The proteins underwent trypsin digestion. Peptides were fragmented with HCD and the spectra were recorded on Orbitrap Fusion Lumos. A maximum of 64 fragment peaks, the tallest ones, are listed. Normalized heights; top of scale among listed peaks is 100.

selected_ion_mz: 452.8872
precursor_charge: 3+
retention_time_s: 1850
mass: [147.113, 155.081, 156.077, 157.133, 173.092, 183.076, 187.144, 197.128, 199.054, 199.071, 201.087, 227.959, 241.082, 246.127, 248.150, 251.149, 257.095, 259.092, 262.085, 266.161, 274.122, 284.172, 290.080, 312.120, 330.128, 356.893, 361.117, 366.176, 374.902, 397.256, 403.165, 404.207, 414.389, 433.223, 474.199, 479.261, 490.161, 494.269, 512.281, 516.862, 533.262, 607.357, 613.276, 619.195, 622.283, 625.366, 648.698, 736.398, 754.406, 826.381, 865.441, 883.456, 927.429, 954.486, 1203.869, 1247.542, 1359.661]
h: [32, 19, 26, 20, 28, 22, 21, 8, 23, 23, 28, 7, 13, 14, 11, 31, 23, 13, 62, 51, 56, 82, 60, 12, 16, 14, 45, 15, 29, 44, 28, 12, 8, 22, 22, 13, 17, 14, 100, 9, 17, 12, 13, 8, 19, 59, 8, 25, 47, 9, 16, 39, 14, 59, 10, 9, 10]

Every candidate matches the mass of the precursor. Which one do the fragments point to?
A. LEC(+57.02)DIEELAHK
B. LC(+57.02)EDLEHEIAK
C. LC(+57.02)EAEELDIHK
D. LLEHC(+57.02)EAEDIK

Option C. Per candidate, the matched b and y ions number 5 for A, 5 for B, 12 for C and 2 for D.

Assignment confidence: firm
Fragment assignments: 147.113 [y1], 173.092 [EA-28 internal], 183.076 [EA-18 internal], 201.087 [EA internal], 241.082 [EE-18 internal], 246.127 [a2], 251.149 [IH internal], 259.092 [EE internal], 262.085 [C(+57.02)E-28 internal], 266.161 [y2-18], 274.122 [b2], 284.172 [y2], 290.080 [C(+57.02)E internal], 312.120 [EAE-18 internal], 330.128 [EAE internal], 361.117 [C(+57.02)EA internal], 366.176 [DIH internal], 397.256 [y3], 403.165 [b3], 433.223 [y7-18^2], 474.199 [b4], 479.261 [LDIH internal], 490.161 [C(+57.02)EAE internal], 494.269 [y4-18], 512.281 [y4], 533.262 [y9-18^2], 607.357 [y5-18], 613.276 [y10-18^2], 622.283 [y10^2], 625.366 [y5], 736.398 [y6-18], 754.406 [y6], 865.441 [y7-18], 883.456 [y7], 954.486 [y8]